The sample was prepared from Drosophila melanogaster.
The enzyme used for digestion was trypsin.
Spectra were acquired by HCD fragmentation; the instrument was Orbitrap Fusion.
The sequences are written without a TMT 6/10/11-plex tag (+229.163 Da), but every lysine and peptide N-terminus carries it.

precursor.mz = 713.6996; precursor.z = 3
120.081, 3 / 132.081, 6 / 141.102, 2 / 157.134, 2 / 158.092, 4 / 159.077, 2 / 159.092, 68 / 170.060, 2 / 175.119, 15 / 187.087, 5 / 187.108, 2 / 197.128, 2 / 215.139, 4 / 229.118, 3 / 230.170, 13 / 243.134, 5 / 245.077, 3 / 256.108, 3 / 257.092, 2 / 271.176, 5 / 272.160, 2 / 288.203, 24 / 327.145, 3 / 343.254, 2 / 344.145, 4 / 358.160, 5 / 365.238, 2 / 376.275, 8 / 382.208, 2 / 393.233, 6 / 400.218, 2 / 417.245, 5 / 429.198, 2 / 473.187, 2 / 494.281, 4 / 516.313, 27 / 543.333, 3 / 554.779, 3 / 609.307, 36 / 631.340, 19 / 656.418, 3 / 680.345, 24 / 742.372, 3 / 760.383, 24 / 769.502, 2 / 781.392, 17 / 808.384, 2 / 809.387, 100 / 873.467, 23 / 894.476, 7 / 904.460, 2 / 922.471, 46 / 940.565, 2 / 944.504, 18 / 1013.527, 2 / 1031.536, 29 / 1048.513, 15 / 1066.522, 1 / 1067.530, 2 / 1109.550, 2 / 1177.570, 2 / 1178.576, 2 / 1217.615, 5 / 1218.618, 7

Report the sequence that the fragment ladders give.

The precursor appears at m/z 713.6996 with charge 3+; its neutral mass is 2138.077 Da.

From a start of water plus a proton (19.018), the y ions read from the C-terminal end:
y1 175.119: +156.101 = R
y2 288.203: +113.084 = L/I
y3 417.245: +129.042 = E
y4 516.313: +99.068 = V
y5 631.340: +115.027 = D
y6 760.383: +129.043 = E
y7 873.467: +113.084 = L/I
y8 944.504: +71.037 = A
y9 1031.536: +87.032 = S
y10 1217.615: +186.079 = W
From the final y ion to the whole peptide (MH+): 921.47 = a stretch of undetermined residues

b-ion ladder, read starting at the N-terminus, from a single proton (1.007):
b1 393.233: +392.226 = Y with the terminal +229.16
b2 494.281: +101.048 = T
b3 609.307: +115.026 = D
b4 680.345: +71.038 = A
b5 809.387: +129.042 = E
b6 922.471: +113.084 = L/I

YTDAELWSALEDVELR, calculated mass 2138.073 Da, is the peptide that was matched. These steps cannot tell L from I.

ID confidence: 99%
Labelled peaks:
175.119	y1 +R
288.203	y2 +L
417.245	y3 +E
516.313	y4 +V
631.340	y5 +D
760.383	y6 +E
873.467	y7 +L
944.504	y8 +A
1031.536	y9 +S
1217.615	y10 +W
393.233	b1 +Y
494.281	b2 +T
609.307	b3 +D
680.345	b4 +A
809.387	b5 +E
922.471	b6 +L
158.092	y1-NH3
271.176	y2-NH3
400.218	y3-NH3
742.372	y6-H2O
1013.527	y9-H2O
904.460	b6-H2O
1177.570	b8-H2O
365.238	a1
781.392	a5
894.476	a6
159.077	int. SA
215.139	int. EL-CO
229.118	int. VE
243.134	int. EL
245.077	int. ED
272.160	int. SAL
344.145	int. EDV
358.160	int. LED
429.198	int. DAEL
473.187	int. EDVE
159.092	immonium W
230.170	intact tag
1178.576	b8-H2O isotope
1218.618	y10 isotope